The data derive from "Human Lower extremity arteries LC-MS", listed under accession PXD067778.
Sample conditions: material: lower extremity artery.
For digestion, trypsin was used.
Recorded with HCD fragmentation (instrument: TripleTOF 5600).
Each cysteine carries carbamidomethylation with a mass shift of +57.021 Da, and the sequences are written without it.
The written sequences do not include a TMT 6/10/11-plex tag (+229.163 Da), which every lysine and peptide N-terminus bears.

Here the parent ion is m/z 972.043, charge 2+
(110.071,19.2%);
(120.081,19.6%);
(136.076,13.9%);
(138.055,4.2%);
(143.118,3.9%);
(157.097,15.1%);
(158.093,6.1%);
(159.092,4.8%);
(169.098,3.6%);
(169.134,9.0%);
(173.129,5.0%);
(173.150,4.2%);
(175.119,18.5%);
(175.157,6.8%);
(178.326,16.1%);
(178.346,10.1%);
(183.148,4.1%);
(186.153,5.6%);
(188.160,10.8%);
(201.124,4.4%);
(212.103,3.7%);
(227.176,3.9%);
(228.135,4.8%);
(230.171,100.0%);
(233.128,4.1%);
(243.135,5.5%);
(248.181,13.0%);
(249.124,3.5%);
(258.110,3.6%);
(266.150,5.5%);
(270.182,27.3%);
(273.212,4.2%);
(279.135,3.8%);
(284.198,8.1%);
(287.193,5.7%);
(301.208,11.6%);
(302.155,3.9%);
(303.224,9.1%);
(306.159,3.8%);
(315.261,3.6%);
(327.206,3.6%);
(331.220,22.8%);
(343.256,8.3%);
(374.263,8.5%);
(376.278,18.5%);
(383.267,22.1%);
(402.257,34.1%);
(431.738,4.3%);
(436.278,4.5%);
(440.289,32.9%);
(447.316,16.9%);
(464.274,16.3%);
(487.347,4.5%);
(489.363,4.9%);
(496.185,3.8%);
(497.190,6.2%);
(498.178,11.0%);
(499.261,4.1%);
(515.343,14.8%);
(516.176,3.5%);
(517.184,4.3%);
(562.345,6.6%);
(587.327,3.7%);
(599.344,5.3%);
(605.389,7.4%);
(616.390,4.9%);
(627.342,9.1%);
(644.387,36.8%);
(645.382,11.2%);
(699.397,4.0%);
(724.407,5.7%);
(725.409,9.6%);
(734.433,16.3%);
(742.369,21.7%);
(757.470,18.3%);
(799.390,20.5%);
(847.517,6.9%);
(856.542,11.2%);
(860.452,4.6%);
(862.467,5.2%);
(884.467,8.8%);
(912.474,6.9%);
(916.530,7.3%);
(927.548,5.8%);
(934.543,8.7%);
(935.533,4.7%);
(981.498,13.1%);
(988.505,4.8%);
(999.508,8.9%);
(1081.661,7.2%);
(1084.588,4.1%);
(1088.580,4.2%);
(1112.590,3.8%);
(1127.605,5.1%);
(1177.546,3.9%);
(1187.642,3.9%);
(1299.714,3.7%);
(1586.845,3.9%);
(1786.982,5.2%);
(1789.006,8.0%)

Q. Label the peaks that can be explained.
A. y1-NH3 (158.09) | y1 (175.12) | GIG internal (228.14) | intact tag (230.17) | a1 (303.22) | VVQ internal (327.21) | b1 (331.22) | a2 (374.26) | b2 (402.26) | IVVQ internal (440.29) | a3 (487.35) | y5-NH3 (499.26) | b3 (515.34) | y6 (587.33) | a4 (616.39) | b4 (644.39) | b5 (757.47) | b6 (856.54) | y9 (860.45) | y10 (988.51) | y13 (1299.71)

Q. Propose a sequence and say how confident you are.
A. TAIEIVVQMAAANGIGR, probability 90%

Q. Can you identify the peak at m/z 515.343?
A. You are looking at b3 at m/z 515.343, which corresponds to the first 3 residues (TAI), charge 1+.

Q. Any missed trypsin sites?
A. No missed sites.

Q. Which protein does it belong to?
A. Phosphoglucomutase-like protein 5 (PGM5, Q15124), residues 74 to 90.

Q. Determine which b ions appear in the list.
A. b1, b2, b3, b4, b5 and b6.